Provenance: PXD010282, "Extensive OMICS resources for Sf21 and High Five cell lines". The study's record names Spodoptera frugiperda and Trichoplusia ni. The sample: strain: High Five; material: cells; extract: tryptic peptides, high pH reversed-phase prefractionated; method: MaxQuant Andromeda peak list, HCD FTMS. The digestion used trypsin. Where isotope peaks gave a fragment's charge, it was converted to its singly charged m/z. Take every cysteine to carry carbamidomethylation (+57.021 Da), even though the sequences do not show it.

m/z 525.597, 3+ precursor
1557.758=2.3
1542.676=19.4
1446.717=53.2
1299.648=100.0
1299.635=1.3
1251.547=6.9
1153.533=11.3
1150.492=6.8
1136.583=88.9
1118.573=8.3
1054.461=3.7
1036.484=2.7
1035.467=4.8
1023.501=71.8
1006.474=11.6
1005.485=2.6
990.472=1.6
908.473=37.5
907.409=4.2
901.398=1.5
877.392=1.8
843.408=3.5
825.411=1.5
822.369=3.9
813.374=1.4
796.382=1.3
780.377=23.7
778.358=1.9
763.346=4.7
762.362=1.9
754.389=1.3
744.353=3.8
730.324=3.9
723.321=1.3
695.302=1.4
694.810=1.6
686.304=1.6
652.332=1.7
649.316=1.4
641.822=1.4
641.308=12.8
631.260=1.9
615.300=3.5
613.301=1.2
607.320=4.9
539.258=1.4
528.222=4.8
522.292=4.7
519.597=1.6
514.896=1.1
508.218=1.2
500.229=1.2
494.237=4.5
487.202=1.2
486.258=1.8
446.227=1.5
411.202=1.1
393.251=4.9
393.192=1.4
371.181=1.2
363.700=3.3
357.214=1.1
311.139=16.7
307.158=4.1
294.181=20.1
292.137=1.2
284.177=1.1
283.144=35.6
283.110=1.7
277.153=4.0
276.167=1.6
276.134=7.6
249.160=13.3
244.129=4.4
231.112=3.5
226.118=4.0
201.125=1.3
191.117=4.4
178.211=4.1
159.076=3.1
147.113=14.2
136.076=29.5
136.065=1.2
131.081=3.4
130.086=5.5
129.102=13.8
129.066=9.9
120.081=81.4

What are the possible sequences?
1. GAFYLDKEEEVFK (almost certain, 99%)

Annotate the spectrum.
120.081 -> immonium F | 129.066 -> b2 | 129.102 -> y1-H2O | 130.086 -> y1-NH3 | 136.076 -> immonium Y | 147.113 -> y1 | 244.129 -> DK internal | 276.134 -> b3 | 277.153 -> y2-NH3 | 283.144 -> FY-CO internal | 294.181 -> y2 | 311.139 -> FY internal | 357.214 -> LDK internal | 393.251 -> y3 | 446.227 -> y7-NH3++ | 486.258 -> LDKE internal | 487.202 -> EEEV internal | 519.597 -> parent-H2O+++ | 522.292 -> y4 | 641.308 -> b11++ | 762.362 -> y6-H2O | 763.346 -> y6-NH3 | 780.377 -> y6 | 908.473 -> y7 | 1005.485 -> y8-H2O | 1006.474 -> y8-NH3 | 1023.501 -> y8 | 1118.573 -> y9-H2O | 1136.583 -> y9 | 1299.648 -> y10 | 1446.717 -> y11

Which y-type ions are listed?
y1, y2, y3, y4, y6, y7, y8, y9, y10 and y11.

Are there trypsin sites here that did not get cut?
Uncut after K7; total 1.

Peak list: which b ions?
b2, b3 and b11.

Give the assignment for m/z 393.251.
Peak at m/z 393.251, assigned y3: the last 3 residues (VFK), charge 1+.